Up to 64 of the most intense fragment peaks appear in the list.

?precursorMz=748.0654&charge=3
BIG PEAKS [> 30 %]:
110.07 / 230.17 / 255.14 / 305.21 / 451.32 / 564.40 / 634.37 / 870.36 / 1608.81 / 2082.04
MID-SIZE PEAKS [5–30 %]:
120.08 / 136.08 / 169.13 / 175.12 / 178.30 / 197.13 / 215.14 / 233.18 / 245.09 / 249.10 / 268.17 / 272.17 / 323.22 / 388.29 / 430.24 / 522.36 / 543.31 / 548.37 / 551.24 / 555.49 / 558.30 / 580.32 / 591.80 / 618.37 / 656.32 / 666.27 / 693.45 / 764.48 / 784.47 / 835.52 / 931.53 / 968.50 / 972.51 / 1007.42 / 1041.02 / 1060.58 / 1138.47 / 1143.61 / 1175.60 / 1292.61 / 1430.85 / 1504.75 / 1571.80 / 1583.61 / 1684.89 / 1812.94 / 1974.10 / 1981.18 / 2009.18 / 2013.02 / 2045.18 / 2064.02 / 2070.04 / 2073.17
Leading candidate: (tmtpro)-TLDSW(kyn)RDEFLIQASPR (85%)
PTMs: a TMTpro tag on the N-terminus and oxidation to kynurenine on W5; Calculated mass: 2241.1714 Da; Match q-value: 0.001; Protein match: Ras-related protein Rab-7a (Rab7a, P51150); Protein's organism: Mus musculus; Observed mass: 2241.174 Da; Residues whose order the peaks leave open: T1-D3, S4-R6, A13-S14
Fragment assignments:
175.12 → y1
272.17 → y2
430.24 → y4
558.30 → y5
784.47 → y7
931.53 → y8
1060.58 → y9
1175.60 → y10
1608.81 → y13
634.37 → b3
591.80 → b7++
656.32 → b8++
1571.80 → b10
1684.89 → b11
1812.94 → b12
255.14 → y2-NH3
1504.75 → y12-NH3
120.08 → imm. F
305.21 → tag ion

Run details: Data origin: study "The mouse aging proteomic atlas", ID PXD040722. The sample under study is from Mus musculus. Conditions of this sample: strain: C57BL/6J; genotype: wild type; mixed in run: ages 6, 15, 24 and 30 months. Protease used: trypsin. The instrument was Orbitrap Fusion Lumos.